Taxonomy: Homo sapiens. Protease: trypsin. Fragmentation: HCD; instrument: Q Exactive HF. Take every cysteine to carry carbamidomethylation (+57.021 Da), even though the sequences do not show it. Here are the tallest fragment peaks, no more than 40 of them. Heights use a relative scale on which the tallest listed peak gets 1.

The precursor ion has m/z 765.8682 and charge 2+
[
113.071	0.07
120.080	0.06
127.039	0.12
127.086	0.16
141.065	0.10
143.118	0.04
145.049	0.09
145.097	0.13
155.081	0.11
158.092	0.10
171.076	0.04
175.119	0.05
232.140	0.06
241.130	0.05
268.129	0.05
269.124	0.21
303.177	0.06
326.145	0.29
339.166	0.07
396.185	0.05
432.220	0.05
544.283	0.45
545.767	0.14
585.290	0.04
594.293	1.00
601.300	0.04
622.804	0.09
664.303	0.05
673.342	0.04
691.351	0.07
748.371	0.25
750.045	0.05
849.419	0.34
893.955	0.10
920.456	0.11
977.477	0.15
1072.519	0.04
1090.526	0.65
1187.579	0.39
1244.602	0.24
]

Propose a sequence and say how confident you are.
1) GTQGPP[Oxidation]GATGFPGSAGR [90%]

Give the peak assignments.
594.293 y13^2, 1090.526 y12, 544.283 y6, 1187.579 y13, 849.419 y9, 326.145 b4-18, 748.371 y8, 1244.602 y14, 269.124 b3-18, 127.086 internal GP-28, 977.477 y11, 545.767 y12^2, 920.456 y10, 155.081 internal GP, 141.065 b2-18, 158.092 y1-17, 622.804 y14^2, 691.351 y7, 339.166 internal PP[Oxidation]GA, 232.140 y2, 303.177 y3, 120.080 immonium F, 396.185 internal QGPP[Oxidation], 268.129 internal GPP[Oxidation], 175.119 y1, 664.303 b8-18, 171.076 internal P[Oxidation]G, 673.342 y7-18, 585.290 y13-18^2, 1072.519 y12-18

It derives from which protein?
Collagen alpha-2(V) chain (COL5A2, P05997), residues 900 to 916.

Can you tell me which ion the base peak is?
For m/z 594.293, the assignment is y13^2: the last 13 residues (PPGATGFPGSAGR), charge 2+.

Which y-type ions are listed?
y1, y2, y3, y6, y7, y8, y9, y10, y11, y12, y13 and y14.